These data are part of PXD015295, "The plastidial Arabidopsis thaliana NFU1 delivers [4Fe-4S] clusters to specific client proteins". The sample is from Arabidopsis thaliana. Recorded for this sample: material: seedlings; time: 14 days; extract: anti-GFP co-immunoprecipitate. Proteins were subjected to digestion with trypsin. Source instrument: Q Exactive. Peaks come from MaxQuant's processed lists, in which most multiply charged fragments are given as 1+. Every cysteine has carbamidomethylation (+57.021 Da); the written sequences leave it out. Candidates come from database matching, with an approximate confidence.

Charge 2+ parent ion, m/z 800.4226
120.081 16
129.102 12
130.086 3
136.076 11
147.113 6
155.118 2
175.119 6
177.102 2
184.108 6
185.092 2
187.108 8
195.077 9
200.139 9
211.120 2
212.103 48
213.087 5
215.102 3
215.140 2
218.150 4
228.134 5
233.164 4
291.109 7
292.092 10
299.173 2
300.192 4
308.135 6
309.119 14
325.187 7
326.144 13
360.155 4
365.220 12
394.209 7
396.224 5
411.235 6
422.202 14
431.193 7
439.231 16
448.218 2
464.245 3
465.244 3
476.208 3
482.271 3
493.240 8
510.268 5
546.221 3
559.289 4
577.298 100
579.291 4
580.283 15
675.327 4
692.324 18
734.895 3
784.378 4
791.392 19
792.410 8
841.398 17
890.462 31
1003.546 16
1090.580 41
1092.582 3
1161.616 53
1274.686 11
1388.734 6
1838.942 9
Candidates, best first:
#1 NPNLASLVVDPDFAK: 0.99
Theoretical neutral mass: 1598.8304 Da | Mass error: +0.1 ppm | Bond coverage: 12 of 14 | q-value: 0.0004
Peak assignments:
m/z 120.081: imm(F)
m/z 129.102: y1-H2O
m/z 130.086: y1-NH3
m/z 147.113: y1
m/z 184.108: a2
m/z 185.092: DP-CO internal
m/z 187.108: VD-CO internal
m/z 195.077: b2-NH3
m/z 200.139: y2-H2O
m/z 212.103: b2
m/z 213.087: DP internal
m/z 215.102: VD internal
m/z 218.150: y2
m/z 228.134: NL internal
m/z 299.173: NLA internal
m/z 300.192: SLV internal
m/z 308.135: b3-H2O
m/z 309.119: b3-NH3
m/z 325.187: PNL internal
m/z 326.144: b3
m/z 360.155: PDF internal
m/z 365.220: y3
m/z 396.224: PNLA internal
m/z 411.235: a4
m/z 422.202: b4-NH3
m/z 431.193: PDFA internal
m/z 439.231: b4
m/z 482.271: a5
m/z 493.240: b5-NH3
m/z 510.268: b5
m/z 559.289: y5-H2O
m/z 577.298: y5
m/z 579.291: b6-H2O
m/z 692.324: y6
m/z 734.895: y14-NH3++
m/z 791.392: y7
m/z 890.462: y8
m/z 1003.546: y9
m/z 1090.580: y10
m/z 1161.616: y11
m/z 1388.734: y13